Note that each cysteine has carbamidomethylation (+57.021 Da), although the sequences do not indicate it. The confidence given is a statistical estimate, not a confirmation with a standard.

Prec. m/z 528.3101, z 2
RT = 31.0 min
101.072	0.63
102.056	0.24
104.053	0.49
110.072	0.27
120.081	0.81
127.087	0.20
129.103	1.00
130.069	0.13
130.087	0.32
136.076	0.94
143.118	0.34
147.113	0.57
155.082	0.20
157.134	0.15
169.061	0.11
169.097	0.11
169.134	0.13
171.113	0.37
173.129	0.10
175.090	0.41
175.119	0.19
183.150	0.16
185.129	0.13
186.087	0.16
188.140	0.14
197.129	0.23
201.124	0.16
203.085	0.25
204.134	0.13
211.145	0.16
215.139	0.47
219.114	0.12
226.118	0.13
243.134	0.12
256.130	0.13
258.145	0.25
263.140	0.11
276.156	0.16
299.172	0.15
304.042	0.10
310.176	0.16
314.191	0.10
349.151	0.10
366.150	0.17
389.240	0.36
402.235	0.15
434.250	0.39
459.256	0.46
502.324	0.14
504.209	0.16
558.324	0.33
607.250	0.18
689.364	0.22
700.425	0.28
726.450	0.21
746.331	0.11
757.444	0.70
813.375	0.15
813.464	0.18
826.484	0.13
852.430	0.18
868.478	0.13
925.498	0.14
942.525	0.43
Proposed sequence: LGQGPTILEK
P(correct): 99%
Close rivals: n/a
Mods: none | Formula: C47H82N12O15 | Monoisotopic mass: 1054.6023 Da | Share of listed intensity explained: 41% | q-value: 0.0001 | From protein: Titin-like isoform X3 (LOC116288075, A0A6P8HDK5) | Position in protein: 8744-8753 | Measured neutral mass: 1054.606 Da | Peptide ends: one end was not made by the enzyme | Order not shown by the fragments: P5-T6
Ions assigned: {"147.113": "y1 +K", "276.156": "y2 +E", "389.240": "y3 +L", "502.324": "y4 +I", "700.425": "y6 +PT", "757.444": "y7 +G", "942.525": "y9 +GQ", "171.113": "b2 +LG", "299.172": "b3 +Q", "129.103": "y1-H2O", "130.087": "y1-NH3", "258.145": "y2-H2O", "868.478": "y8-NH3", "434.250": "y8-H2O++", "925.498": "y9-NH3", "143.118": "a2", "256.130": "int(GPT)", "101.072": "immonium Q", "102.056": "immonium E"}

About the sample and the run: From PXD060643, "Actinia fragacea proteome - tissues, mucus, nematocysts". Origin (species): Actinia fragacea. The sample: extract: SDT buffer protein extract, trypsin digest. Enzyme: trypsin. The instrument in this experiment was Q Exactive HF; ions were fragmented by HCD.